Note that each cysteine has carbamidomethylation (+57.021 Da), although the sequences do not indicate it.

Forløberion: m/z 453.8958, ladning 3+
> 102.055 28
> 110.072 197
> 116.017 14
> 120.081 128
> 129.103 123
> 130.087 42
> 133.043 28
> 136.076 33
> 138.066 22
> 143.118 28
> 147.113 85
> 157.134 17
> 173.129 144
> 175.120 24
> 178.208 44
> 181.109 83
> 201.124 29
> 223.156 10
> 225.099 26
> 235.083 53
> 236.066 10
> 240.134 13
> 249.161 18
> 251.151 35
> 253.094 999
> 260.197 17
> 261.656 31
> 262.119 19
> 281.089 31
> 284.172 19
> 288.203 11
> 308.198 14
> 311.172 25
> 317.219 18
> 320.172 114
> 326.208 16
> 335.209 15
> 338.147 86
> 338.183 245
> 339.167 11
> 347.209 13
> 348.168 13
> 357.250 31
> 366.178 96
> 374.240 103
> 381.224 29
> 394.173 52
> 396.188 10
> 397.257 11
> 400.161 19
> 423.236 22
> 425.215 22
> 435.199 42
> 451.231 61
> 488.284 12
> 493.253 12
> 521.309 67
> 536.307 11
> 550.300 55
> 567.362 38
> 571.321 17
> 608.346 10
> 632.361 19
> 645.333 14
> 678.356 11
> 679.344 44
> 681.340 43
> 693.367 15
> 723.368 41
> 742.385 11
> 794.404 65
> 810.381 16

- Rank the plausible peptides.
  AEHIVECFGGIK
How sure: 99%

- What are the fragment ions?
  110.072 immonium H; 120.081 immonium F; 129.103 y1-H2O; 374.240 y4; 338.147 b3; 147.113 y1; 521.309 y5; 451.231 b4; 550.300 b5; 679.344 b6; 681.340 y6; 130.087 y1-NH3; 133.043 immonium C(cam); 102.055 immonium E; 423.236 a4; 262.119 int. FGG; 317.219 y3; 260.197 y2; 810.381 y7

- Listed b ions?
  b3, b4, b5 and b6.

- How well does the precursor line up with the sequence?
  We calculate m/z 453.8957, so the error is +0.2 ppm.

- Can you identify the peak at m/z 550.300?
  Ion b5 is the peak at m/z 550.300: the first 5 residues (AEHIV), charge 1+.